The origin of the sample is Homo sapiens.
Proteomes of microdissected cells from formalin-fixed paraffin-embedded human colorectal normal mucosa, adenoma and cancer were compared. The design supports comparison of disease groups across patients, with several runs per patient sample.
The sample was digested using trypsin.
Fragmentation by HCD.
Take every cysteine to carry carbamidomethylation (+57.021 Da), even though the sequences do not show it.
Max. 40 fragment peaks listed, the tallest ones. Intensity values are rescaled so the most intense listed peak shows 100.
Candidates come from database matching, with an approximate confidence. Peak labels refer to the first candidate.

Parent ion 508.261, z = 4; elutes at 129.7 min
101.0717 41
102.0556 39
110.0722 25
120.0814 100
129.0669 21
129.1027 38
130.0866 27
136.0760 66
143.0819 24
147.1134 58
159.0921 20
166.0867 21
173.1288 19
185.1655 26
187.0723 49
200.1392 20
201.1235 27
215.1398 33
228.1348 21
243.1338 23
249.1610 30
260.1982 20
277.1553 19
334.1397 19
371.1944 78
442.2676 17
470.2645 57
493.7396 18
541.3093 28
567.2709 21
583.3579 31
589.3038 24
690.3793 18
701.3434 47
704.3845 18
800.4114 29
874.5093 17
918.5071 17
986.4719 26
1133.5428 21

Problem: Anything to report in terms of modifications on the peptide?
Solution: No, there is none to report.

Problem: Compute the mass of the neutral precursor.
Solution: 2029.015 Da; that is (m/z − 1.00728) times 4.

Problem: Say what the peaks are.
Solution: {"120.0814": "immonium F", "371.1944": "b3", "147.1134": "y1", "470.2645": "b4", "187.0723": "int(GE)", "701.3434": "y6", "101.0717": "immonium Q", "102.0556": "immonium E", "129.1027": "y1-H2O", "215.1398": "a2", "800.4114": "y7", "541.3093": "y5", "130.0866": "y1-NH3", "986.4719": "y9", "110.0722": "immonium H", "243.1338": "b2", "567.2709": "y10++", "1133.5428": "y10", "129.0669": "int(GA)", "228.1348": "int(QV)", "260.1982": "y2", "200.1392": "int(QV-CO)", "334.1397": "int(GEF)", "493.7396": "y9++", "442.2676": "a4"}

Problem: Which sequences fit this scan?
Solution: IEQVIGAGEFGEVCSGHLK (prob. 0.90)

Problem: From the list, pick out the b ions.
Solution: b2, b3 and b4.

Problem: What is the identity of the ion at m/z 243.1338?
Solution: The ion b2 accounts for m/z 243.1338: the first 2 residues (IE), charge 1+.

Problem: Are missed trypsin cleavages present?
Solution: No, none.